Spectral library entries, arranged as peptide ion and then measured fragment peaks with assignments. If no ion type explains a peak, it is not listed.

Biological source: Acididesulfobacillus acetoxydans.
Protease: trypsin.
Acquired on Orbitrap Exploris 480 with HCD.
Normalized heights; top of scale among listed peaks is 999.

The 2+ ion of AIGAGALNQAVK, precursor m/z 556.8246
(101.071, 492) = imm. Q;
(129.103, 680) = y1-H2O;
(130.087, 237) = y1-NH3;
(147.114, 489) = y1;
(157.135, 402) = a2;
(186.088, 426) = internal-GAG;
(242.152, 304) = b3;
(257.127, 204) = internal-GAGA;
(313.188, 337) = b4;
(317.220, 199) = y3;
(427.231, 219) = internal-ALNQ;
(445.277, 204) = y4;
(559.324, 924) = y5;
(655.377, 248) = y6-NH3;
(672.407, 827) = y6;
(743.446, 272) = y7;
(800.467, 741) = y8;
(871.508, 181) = y9;
(872.510, 187) = y9 isotope;
(928.531, 845) = y10;
(929.532, 999) = y10 isotope
Chance of being right: 0.99